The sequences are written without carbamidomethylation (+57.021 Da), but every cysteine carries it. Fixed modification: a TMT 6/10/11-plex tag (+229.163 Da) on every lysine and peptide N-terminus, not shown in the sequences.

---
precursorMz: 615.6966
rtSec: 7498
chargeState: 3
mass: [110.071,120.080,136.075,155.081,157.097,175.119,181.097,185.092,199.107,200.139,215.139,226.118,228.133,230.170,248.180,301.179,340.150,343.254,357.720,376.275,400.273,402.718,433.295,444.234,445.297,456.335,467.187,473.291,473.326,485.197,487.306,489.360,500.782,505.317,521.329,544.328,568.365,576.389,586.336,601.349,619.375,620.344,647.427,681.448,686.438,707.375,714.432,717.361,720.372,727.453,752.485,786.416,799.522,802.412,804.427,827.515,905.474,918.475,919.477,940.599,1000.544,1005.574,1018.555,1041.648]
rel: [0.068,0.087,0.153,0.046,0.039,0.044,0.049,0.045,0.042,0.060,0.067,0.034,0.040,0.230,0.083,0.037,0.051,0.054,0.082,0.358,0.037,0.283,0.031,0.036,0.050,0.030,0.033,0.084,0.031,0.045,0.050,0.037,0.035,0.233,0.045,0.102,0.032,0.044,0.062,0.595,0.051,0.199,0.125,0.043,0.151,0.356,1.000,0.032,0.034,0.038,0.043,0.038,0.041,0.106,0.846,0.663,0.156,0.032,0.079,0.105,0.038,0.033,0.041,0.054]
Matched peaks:
internal GV 157.097
internal TP-H2O 181.097
internal PS 185.092
internal TP 199.107
internal LT 215.139
internal GVA 228.133
intact tag 230.170
y1 376.275
y5²⁺ 402.718
y6-H2O²⁺ 444.234
a3 445.297
b3 473.291
y2-H2O 487.306
y7-H2O²⁺ 500.782
y2 505.317
b4 544.328
b5 601.349
y3 620.344
a6 686.438
y4 707.375
b6 714.432
y5-H2O 786.416
a7 799.522
y5 804.427
b7 827.515
y6 905.474
b8 940.599
y7-H2O 1000.544
y7 1018.555
b9 1041.648
Proposed peptides:
#1 SGVAGLLLTPSDEK: 99%
Precursor error: +1.0 ppm
Matched intensity: 77%
Cleavages seen: 11 of 13
Stretches of unproven order: S1-V3

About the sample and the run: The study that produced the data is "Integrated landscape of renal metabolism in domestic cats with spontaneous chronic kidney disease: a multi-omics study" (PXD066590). Species: Felis catus. Sample conditions: material: kidney cortex. Protein cleavage by trypsin. Data acquired on Orbitrap Fusion Lumos.